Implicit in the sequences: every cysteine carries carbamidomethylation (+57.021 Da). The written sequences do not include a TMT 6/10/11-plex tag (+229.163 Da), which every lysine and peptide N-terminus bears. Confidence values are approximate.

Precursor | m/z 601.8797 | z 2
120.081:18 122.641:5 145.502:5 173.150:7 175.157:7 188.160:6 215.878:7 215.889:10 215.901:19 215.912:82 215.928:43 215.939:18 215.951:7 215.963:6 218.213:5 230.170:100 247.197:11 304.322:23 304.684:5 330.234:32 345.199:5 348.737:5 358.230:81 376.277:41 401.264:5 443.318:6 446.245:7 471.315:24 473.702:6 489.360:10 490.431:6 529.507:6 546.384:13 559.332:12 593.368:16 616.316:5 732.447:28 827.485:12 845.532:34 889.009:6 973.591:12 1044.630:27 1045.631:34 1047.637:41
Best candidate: QLEGGLK (0.95)
Molecular formula: C48[13C]8H97N11[15N]2O15 | Error: +1.0 ppm | Share of listed intensity explained: 46% | Backbone bonds with an ion: 5 of 6 | Protein match: Alpha-2-macroglobulin (A2M, P01023) | Location: 182-188 | Species: Homo sapiens | Termini: one end was not made by the enzyme
Annotated peaks:
m/z 376.277: y(1)
m/z 489.360: y(2)
m/z 546.384: y(3)
m/z 732.447: y(5)
m/z 845.532: y(6)
m/z 358.230: b(1)
m/z 471.315: b(2)
m/z 827.485: b(6)
m/z 330.234: a(1)
m/z 443.318: a(2)
m/z 593.368: p-NH3(2+)
m/z 230.170: tag ion

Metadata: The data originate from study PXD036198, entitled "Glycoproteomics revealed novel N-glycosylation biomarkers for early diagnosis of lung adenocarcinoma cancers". Source species: Homo sapiens. Plasma digested with trypsin, TMT 10plex labelled, high-pH fractionated, HILIC N-glycopeptide enrichment, PNGase F deglycosylation, C18 desalting; nanoLC-MS/MS on Q Exactive HF-X, data-dependent HCD top 20. The protease here was trypsin. The method of fragmentation was HCD.